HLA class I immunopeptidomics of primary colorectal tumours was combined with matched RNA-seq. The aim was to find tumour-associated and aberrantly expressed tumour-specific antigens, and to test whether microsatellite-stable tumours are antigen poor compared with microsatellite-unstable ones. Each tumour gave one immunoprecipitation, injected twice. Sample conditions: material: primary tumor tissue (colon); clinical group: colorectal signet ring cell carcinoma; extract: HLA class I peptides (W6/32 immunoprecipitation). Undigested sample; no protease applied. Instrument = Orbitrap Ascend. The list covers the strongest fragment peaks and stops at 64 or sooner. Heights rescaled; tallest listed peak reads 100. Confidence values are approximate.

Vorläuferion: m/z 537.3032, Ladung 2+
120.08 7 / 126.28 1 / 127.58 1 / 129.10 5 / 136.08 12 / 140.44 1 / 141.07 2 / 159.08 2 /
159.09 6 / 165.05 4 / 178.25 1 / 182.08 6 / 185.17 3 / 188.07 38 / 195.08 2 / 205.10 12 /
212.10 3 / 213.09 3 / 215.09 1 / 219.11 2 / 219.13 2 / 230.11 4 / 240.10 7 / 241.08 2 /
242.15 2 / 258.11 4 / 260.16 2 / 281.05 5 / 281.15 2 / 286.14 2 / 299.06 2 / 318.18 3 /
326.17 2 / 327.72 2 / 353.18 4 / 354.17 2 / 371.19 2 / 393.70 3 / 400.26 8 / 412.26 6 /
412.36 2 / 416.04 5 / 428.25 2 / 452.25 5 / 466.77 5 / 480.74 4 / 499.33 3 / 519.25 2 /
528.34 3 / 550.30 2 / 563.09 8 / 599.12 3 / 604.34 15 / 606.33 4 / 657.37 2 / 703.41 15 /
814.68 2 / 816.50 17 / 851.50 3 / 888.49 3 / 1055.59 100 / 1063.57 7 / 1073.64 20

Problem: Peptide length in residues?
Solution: The peptide is 9 residues long.

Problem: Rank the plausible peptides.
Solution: QEIVKTGLW
Estimated probability: 99%

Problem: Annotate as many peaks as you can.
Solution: 159.09 [imm W], 205.10 [y1], 230.11 [a2], 240.10 [b2-H2O], 241.08 [b2-NH3], 258.11 [b2], 318.18 [y2], 353.18 [b3-H2O], 354.17 [b3-NH3], 371.19 [b3], 400.26 [internal KTGL], 452.25 [b4-H2O], 604.34 [y5], 703.41 [y6], 816.50 [y7], 851.50 [b8-H2O]

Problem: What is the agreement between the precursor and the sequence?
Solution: Computed m/z 537.3031, giving +0.1 ppm error.

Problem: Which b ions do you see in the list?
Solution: b2 and b3.

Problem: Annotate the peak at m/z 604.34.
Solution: The peak at m/z 604.34 is assigned to y5, which represents the last 5 residues (KTGLW), charge 1+.

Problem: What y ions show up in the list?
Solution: y1, y2, y5, y6 and y7.